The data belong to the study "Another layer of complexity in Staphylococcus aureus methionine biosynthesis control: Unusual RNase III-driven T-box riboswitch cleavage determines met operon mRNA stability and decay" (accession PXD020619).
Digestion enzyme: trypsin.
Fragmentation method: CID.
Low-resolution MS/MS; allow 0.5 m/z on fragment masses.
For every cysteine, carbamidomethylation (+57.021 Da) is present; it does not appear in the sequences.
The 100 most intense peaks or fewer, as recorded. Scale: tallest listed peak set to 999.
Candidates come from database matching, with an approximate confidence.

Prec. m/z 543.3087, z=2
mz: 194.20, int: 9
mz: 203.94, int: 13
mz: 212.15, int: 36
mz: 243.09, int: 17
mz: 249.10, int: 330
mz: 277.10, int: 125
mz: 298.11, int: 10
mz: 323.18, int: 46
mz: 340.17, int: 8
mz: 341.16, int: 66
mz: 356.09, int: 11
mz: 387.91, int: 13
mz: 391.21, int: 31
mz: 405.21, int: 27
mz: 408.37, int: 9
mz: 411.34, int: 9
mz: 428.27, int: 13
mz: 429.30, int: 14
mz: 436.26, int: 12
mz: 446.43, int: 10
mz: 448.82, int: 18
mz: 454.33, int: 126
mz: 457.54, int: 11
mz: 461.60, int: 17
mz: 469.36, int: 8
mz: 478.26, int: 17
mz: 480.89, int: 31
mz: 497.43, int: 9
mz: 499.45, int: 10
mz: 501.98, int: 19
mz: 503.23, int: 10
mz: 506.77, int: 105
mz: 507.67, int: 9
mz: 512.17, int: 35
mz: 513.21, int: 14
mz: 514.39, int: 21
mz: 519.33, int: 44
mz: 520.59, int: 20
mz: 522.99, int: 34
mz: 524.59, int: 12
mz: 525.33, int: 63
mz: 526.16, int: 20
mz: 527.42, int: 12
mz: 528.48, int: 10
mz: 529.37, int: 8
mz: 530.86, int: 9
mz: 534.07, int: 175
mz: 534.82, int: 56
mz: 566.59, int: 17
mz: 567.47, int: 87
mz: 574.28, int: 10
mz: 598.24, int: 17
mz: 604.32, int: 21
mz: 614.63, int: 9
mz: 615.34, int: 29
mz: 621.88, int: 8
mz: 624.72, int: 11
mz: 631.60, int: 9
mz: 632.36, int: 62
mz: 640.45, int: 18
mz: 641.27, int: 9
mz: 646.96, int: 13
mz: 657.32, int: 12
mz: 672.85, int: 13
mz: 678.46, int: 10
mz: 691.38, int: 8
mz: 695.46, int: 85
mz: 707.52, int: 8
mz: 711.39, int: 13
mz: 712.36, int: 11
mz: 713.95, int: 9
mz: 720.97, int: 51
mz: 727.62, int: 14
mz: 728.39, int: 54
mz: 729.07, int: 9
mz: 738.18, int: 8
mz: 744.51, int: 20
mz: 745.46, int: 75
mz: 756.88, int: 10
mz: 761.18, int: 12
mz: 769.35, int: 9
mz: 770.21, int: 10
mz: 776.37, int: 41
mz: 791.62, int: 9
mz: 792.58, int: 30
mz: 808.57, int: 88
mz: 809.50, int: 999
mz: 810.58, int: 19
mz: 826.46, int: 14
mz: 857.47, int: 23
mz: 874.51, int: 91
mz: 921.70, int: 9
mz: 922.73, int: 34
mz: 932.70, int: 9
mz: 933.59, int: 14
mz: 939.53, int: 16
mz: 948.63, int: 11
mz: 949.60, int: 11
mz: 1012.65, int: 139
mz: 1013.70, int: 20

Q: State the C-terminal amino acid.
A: It is lysine (K).

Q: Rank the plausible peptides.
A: YINQILEGK(+8.01)
Estimated confidence: 0.99

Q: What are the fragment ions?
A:
212.15: y(2)
249.10: a(2)
277.10: b(2)
323.18: y(3)-H2O
341.16: y(3)
391.21: b(3)
405.21: y(7)²⁺
454.33: y(4)
519.33: b(4)
534.07: precursor-H2O²⁺
567.47: y(5)
604.32: a(5)
615.34: b(5)-NH3
632.36: b(5)
695.46: y(6)
728.39: b(6)-NH3
745.46: b(6)
792.58: y(7)-NH3
809.50: y(7)
810.58: y(7) 13C
857.47: b(7)-NH3
874.51: b(7)
922.73: y(8)

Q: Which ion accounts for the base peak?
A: The signal at m/z 809.50 corresponds to y(7), namely the last 7 residues (NQILEGK), charge 1+.

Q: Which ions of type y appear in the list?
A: y2, y3, y4, y5, y6, y7 and y8.

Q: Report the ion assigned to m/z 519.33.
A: m/z 519.33 is assigned as b(4), that is, the first 4 residues (YINQ), charge 1+.